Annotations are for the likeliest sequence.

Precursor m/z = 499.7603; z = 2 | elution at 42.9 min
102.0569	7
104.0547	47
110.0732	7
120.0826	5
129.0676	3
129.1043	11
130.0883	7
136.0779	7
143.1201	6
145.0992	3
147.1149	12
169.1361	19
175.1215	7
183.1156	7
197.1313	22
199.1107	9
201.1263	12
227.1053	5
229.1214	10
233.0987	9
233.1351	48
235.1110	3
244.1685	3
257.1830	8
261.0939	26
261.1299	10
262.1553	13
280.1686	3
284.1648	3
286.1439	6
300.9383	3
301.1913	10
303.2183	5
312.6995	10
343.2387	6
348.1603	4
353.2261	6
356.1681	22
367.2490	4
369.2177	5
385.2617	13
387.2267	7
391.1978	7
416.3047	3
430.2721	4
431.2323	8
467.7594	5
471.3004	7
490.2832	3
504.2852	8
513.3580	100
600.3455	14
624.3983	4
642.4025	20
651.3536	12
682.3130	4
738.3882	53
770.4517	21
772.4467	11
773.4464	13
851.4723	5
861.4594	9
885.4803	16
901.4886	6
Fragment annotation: y1 = 175.1215, y2 = 262.1553, y3 = 391.1978, y4 = 504.2852, y5 = 651.3536, y6 = 738.3882, y7 = 851.4723, b2 = 261.1299, b3 = 348.1603, b2-CH4SO = 197.1313, b3-CH4SO = 284.1648, b4-CH4SO = 431.2323, a2 = 233.1351, p-CH4SO++ = 467.7594, imm. E = 102.0569, imm. M = 104.0547, imm. F = 120.0826
Leading candidate: M(ox)ISFIESR
ID confidence: very strong
Alternatives: none in contention
Formula: C43H71N11O14S
Precursor error: +15.8 ppm
Explained intensity: 34%
Backbone bonds with an ion: 7 of 7
Measured neutral mass: 997.506 Da
Residues the ladder does not order: none

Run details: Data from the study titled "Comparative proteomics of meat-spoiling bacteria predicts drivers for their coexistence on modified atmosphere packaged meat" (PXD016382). Experimental condition: material: bacterial cells; medium: meat simulation medium; time: exponential growth phase. The proteins underwent trypsin digestion. Fragmentation: HCD; instrument: Q Exactive HF-X.